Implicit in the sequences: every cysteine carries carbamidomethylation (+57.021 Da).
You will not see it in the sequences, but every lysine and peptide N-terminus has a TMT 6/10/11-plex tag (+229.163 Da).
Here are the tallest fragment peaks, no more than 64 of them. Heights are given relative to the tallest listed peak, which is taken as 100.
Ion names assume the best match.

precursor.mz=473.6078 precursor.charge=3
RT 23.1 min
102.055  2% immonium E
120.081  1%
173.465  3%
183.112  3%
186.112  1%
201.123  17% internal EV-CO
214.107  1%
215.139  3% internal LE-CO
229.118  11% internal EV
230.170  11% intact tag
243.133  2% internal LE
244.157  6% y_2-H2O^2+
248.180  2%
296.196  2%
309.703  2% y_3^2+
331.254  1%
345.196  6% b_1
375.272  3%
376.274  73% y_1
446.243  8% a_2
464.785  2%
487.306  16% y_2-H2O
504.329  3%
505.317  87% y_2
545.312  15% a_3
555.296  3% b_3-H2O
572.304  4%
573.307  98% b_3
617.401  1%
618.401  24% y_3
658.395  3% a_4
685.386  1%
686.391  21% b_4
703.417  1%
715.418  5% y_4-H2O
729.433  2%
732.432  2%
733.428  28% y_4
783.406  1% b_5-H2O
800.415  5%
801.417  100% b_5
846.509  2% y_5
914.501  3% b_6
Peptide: DEVLDLEK, very strong
Mods: only the fixed ones
Formula: C57[13C]8H109N11[15N]2O21
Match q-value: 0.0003
Protein's organism: Chaetomium thermophilum
Observed mass: 1417.802 Da
Order taken from the database: E2-V3

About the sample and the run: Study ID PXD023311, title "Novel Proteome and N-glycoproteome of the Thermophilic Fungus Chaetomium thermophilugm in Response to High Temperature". The sample material stems from Thermochaetoides thermophila. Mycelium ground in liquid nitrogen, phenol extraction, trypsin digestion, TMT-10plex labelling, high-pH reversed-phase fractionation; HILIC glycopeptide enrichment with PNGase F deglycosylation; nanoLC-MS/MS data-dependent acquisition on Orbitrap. Sample details: strain: CGMCC 3.17990; material: mycelium; medium: CCM medium; time: 3 days growth; temperature: 30, 50 and 55 °C mixed in one TMT set; fraction: 1. The peptides come from proteins digested with trypsin. For these measurements the instrument was Q Exactive Plus and fragmentation was done by HCD.